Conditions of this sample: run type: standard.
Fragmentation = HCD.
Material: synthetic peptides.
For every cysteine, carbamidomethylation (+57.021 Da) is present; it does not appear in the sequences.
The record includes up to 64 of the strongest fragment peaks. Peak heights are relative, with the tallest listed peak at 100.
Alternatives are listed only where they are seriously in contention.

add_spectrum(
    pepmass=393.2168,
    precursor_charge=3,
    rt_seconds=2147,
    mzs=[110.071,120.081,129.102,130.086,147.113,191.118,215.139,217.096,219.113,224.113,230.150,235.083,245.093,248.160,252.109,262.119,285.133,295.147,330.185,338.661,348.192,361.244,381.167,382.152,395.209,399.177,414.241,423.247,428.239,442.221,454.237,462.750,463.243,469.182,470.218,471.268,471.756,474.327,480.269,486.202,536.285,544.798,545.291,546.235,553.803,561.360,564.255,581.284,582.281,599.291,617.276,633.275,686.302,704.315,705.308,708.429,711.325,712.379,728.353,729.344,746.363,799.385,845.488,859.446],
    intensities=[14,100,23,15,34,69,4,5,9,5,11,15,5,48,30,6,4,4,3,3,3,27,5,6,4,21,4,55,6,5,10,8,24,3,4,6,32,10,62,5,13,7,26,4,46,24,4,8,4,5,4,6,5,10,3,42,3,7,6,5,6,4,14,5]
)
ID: AFNHFSILTK
Estimated confidence: confident, 99%
PTMs: none | Calculated mass: 1176.6291 Da | Precursor mass error: -0.5 ppm | Share of listed intensity explained: 81% | Backbone bonds with an ion: 9 of 9 | Precursor neutral mass: 1176.629 Da | Order taken from the database: none
Fragment ions:
Imm-H 110.071
Imm-F 120.081
y1-H2O 129.102
y1-NH3 130.086
y1 147.113
a2 191.118
LT internal 215.139
b2 219.113
NH-CO internal 224.113
y2-H2O 230.150
y2 248.160
NH internal 252.109
FN internal 262.119
HF internal 285.133
FSI internal 348.192
y3 361.244
FNH internal 399.177
y7-H2O(2+) 414.241
y7(2+) 423.247
a4 442.221
b4 470.218
y8-H2O(2+) 471.268
y8-NH3(2+) 471.756
y4 474.327
y8(2+) 480.269
y9-H2O(2+) 544.798
y9-NH3(2+) 545.291
y9(2+) 553.803
y5 561.360
b5 617.276
b6-H2O 686.302
b6 704.315
y6 708.429
b7-H2O 799.385
y7 845.488